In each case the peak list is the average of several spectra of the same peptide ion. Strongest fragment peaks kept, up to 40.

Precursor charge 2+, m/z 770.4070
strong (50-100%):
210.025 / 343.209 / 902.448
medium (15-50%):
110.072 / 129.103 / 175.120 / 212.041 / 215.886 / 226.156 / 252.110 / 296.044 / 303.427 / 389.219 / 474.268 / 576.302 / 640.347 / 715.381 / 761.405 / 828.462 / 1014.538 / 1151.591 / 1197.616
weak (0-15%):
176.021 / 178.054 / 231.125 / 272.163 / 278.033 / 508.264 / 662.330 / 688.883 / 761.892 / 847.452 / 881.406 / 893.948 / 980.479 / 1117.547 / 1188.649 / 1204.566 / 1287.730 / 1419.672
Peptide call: YPKHWLTVGDPAR
Confidence: 0.99
Other possibilities: none close
Chemical formula: C72H106N20O18; Monoisotopic mass: 1538.7994 Da
Ion assignments: Imm-H (110.072), y1 (175.120), PK internal (226.156), y3 (343.209), b3 (389.219), b4-H2O (508.264), y10^2+ (576.302), y11^2+ (640.347), y12^2+ (688.883), y7 (715.381), p-H2O^2+ (761.405), p-NH3^2+ (761.892), y8 (828.462), y9 (1014.538), y10 (1151.591), b10 (1197.616)

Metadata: Origin (species): Escherichia coli. Fragmentation by HCD.